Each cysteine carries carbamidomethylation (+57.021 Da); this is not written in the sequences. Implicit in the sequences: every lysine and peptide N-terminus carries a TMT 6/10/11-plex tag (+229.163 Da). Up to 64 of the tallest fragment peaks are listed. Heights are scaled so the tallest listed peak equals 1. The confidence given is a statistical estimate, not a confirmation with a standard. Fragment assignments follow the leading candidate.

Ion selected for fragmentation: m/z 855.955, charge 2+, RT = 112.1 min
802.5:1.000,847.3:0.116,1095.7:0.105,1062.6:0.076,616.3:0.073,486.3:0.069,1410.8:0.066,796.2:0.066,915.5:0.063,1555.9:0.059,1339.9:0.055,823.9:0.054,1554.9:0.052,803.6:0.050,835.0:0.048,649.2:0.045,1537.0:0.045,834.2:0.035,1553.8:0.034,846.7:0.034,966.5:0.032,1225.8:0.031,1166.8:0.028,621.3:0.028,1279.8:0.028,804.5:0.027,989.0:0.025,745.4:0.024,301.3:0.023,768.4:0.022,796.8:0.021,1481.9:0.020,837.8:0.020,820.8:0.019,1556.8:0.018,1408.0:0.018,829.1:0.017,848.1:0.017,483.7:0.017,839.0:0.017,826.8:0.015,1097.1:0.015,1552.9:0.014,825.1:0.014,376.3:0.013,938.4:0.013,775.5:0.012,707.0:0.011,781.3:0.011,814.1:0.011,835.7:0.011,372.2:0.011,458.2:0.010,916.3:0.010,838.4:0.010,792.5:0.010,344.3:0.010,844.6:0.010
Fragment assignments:
616.3  y5
745.4  y6
915.5  y8
1062.6  y9
1225.8  y10
1339.9  y11
1410.8  y12
301.3  b1
486.3  b3
966.5  b7
1095.7  b8
1166.8  b9
1279.8  b10
1537.0  b12
621.3  a4
768.4  a5
847.3  p-H2O²⁺
916.3  y8 13C
Likeliest peptide: AANYFGIEALQER, probability 0.99
Chemical formula: C74[13C]4H120N19[15N]O23
Calculated mass: 1709.8940 Da
Share of listed intensity explained: 32%
Backbone bonds with an ion: 10 of 12
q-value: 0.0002
Organism: Paratrimastix pyriformis

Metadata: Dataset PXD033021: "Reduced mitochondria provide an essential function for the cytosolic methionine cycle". Origin (species): Paratrimastix pyriformis. Sample details: material: cells; tmt channels: differential centrifugation subcellular fractions (LOPIT). The digest was prepared with trypsin. Instrument: Orbitrap Fusion, CID. The fragment scans are low resolution (about ±0.5 m/z).